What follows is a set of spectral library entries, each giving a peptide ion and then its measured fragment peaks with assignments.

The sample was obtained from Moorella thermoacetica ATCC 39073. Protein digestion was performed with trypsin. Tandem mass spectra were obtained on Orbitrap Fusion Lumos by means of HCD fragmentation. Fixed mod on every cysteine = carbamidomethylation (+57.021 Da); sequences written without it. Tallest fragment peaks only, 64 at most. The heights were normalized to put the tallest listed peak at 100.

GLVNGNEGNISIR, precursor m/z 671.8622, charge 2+
120.081: 8; 129.102: 9; 136.076: 10; 143.118: 40 a2; 157.134: 35;
169.097: 9; 171.113: 27 b2; 175.119: 31 y1; 178.250: 27; 185.165: 28;
186.087: 8; 201.087: 20; 213.160: 19; 214.119: 11; 217.081: 15;
225.160: 8; 228.134: 13; 270.182: 9 b3; 284.198: 9; 299.172: 10;
300.155: 8; 314.173: 17; 327.167: 8; 375.235: 34 y3; 416.263: 9;
430.230: 27; 465.232: 12; 477.239: 11; 478.247: 19; 479.248: 20;
488.315: 14 y4; 535.301: 16; 578.316: 12; 602.365: 7 y5; 648.357: 14;
649.355: 20; 659.384: 52 y6; 729.424: 8; 777.394: 9; 778.395: 23;
779.399: 25; 788.423: 34 y7; 864.428: 14; 902.474: 28 y8; 915.491: 33;
926.467: 11; 927.463: 12; 929.459: 35; 959.491: 64 y9; 977.516: 11;
1026.330: 11; 1039.499: 8; 1041.518: 10; 1043.549: 13; 1056.506: 26 y10-NH3;
1073.534: 100 y10; 1114.591: 13; 1140.517: 8; 1155.548: 17; 1156.536: 22;
1157.541: 32; 1172.608: 14 y11; 1173.634: 16; 1183.565: 10
Probability: 0.90

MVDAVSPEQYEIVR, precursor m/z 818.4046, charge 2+
110.071: 2; 114.834: 2; 124.503: 3; 124.514: 2; 129.102: 3;
136.076: 2 immonium Y; 147.113: 2; 158.100: 7; 159.076: 2 int(DA-CO); 171.113: 2 int(AV);
175.119: 10 y1; 178.245: 9; 185.091: 2 int(SP); 187.072: 5 int(DA); 187.108: 2 int(VS);
203.100: 2; 203.121: 29 a2; 215.102: 2 int(VD); 227.103: 2 int(PE); 231.117: 11 b2;
240.135: 2 int(AVS-H2O); 241.118: 2; 258.145: 3 int(AVS); 274.187: 3 y2; 285.162: 2;
286.140: 22 int(VDA); 314.136: 2 int(SPE); 318.113: 2; 324.157: 2; 341.181: 2;
346.143: 37 b3; 355.161: 6 int(PEQ); 357.215: 2; 373.171: 2 int(DAVS); 385.208: 2 int(VDAV);
387.269: 5 y3; 389.184: 8 a4; 415.163: 2; 417.180: 22 b4; 459.192: 2;
486.197: 2; 488.254: 3 a5; 504.211: 2; 516.242: 2 b5; 516.315: 3 y4;
517.267: 5 y8^2; 603.279: 2 b6; 647.269: 3 int(PEQYE); 679.376: 5 y5; 734.305: 3;
760.353: 3 int(PEQYEI); 807.437: 10 y6; 918.458: 2 y7-H2O; 922.508: 2; 936.474: 4 y7;
1016.508: 2 y8-NH3; 1033.531: 66 y8; 1090.551: 3; 1102.543: 4 y9-H2O; 1120.564: 100 y9;
1120.783: 2; 1219.631: 24 y10; 1290.669: 10 y11; 1405.696: 25 y12
Probability: 0.99

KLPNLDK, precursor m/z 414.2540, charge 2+
110.072: 6; 120.081: 4; 129.103: 100 y1-H2O; 130.087: 11 y1-NH3; 136.076: 5;
141.066: 4; 141.102: 3; 143.118: 3; 147.113: 15 y1; 155.081: 3;
157.109: 3; 158.092: 3; 159.076: 4; 167.081: 3; 169.097: 4;
169.133: 4; 175.119: 17; 178.243: 4; 184.107: 3; 197.130: 3;
197.165: 16; 200.139: 3; 201.124: 4; 212.103: 30; 224.176: 7 b2-H2O;
225.160: 5 b2-NH3; 226.119: 3; 228.135: 4; 230.077: 4; 242.113: 3;
242.187: 5 b2; 244.131: 3 y2-H2O; 244.164: 3; 262.140: 10 y2; 284.123: 3;
293.664: 5 y5^2; 325.187: 18 int(LPN); 343.158: 3; 347.202: 4; 361.199: 22;
375.225: 16 y3; 396.274: 3; 405.742: 3 p-NH3^2; 423.188: 4; 440.214: 26 int(PNLD);
444.258: 8; 445.255: 5; 451.230: 5; 458.227: 5; 468.257: 14;
472.240: 4 y4-NH3; 489.268: 13 y4; 553.300: 3; 555.288: 3; 568.308: 5 y5-H2O;
569.294: 5 y5-NH3; 586.320: 84 y5; 615.209: 3; 640.379: 6; 672.347: 5;
681.389: 3 b6; 699.404: 12 y6; 709.383: 3; 730.421: 4
Probability: 0.99

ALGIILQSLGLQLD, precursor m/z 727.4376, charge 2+
120.081: 79; 134.045: 24 y1; 136.076: 27; 143.118: 38; 157.134: 44 a2;
171.113: 25; 173.128: 12; 175.119: 24; 178.238: 25; 178.258: 22;
185.128: 43 b2; 197.129: 26; 199.182: 13; 201.123: 24; 215.139: 15;
225.123: 14; 227.176: 15; 228.135: 13; 229.119: 19 y2-H2O; 242.150: 93 b3;
247.129: 72 y2; 253.130: 13; 258.145: 16 int(SLG); 268.164: 13; 284.197: 33 int(LGI);
299.172: 42 int(GLQ); 300.155: 14; 310.214: 13; 327.240: 55 a4; 355.234: 100 b4;
357.178: 35 y3-H2O; 367.236: 19; 369.177: 13; 371.235: 15; 375.188: 17 y3;
385.254: 20; 397.285: 12 int(LGII); 412.264: 17; 423.295: 18; 424.255: 25;
440.324: 25 a5; 442.273: 13; 468.320: 58 b5; 481.277: 17; 482.265: 18;
499.290: 32; 537.337: 21; 581.400: 17 b6; 594.362: 17; 596.389: 16;
612.372: 28; 650.430: 12; 679.380: 12; 682.347: 12; 709.484: 14;
725.463: 16; 740.435: 20; 745.426: 14; 778.485: 17 b8-H2O; 796.498: 22 b8;
853.520: 25; 932.527: 27; 948.598: 15 b10-H2O; 966.602: 52 b10
Probability: 0.99

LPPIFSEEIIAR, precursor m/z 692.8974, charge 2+
120.081: 11 immonium F; 136.076: 12; 171.113: 13; 175.119: 18 y1; 178.251: 6;
181.097: 16; 183.149: 28 a2; 185.092: 11; 187.145: 8; 199.108: 18;
201.123: 5; 211.145: 14 b2; 212.103: 12; 213.087: 13; 215.139: 6;
233.165: 12; 234.123: 4; 243.134: 4; 261.160: 14; 286.139: 6;
294.182: 8; 295.145: 5; 303.178: 4; 308.196: 5 b3; 309.120: 6;
312.194: 4; 322.188: 9; 327.130: 22; 359.170: 4; 388.190: 4;
408.229: 5; 429.176: 5; 433.208: 10; 440.237: 43; 446.203: 9;
451.230: 6; 474.199: 6; 501.274: 6; 555.264: 9; 580.272: 7;
587.829: 6 y10^2; 601.370: 4 y5; 636.354: 38 y11^2; 636.855: 38 y11^2 iso1; 668.349: 16;
727.342: 5; 781.434: 16; 786.397: 5; 814.375: 14; 817.441: 12 y7;
893.422: 4; 894.408: 5; 911.426: 100; 944.496: 23; 964.512: 24 y8;
1055.526: 4; 1058.497: 14; 1073.540: 22; 1077.600: 8 y9; 1172.544: 7;
1174.648: 54 y10; 1186.625: 12; 1287.660: 6; 1288.669: 6
Probability: 0.99